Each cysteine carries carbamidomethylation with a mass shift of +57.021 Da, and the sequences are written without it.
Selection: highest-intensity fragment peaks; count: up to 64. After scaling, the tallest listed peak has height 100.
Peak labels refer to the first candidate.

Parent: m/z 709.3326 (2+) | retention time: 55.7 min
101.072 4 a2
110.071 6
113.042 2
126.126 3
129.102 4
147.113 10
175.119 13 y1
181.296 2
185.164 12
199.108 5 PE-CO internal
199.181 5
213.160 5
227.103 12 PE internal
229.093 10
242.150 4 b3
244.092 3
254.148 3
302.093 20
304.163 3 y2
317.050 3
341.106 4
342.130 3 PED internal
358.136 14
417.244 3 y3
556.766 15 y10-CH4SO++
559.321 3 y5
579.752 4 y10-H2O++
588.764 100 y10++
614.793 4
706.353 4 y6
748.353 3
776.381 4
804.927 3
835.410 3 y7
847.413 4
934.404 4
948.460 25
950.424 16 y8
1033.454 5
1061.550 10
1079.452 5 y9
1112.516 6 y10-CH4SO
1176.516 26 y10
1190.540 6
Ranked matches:
1) AGLPEDEM(ox)AALER - firm, 99%
Modifications: oxidation on M8
Chemical formula: C58H96N16O23S
Intensity explained: 57%
Bond coverage: 9 of 12
Likely co-fragmented peptide: NNEITAEEITER (2+, m/z 709.84): 229.09 b2, 358.14 b3, 776.38 y6, 847.41 y7, 948.46 y8, 1061.55 y9

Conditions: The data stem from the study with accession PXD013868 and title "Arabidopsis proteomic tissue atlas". The sample originates from Arabidopsis thaliana. Conditions of this sample: strain: Columbia-0; genotype: wild type. Proteolysis: trypsin. Mass spectrometer: Q Exactive HF. Fragmentation method: HCD.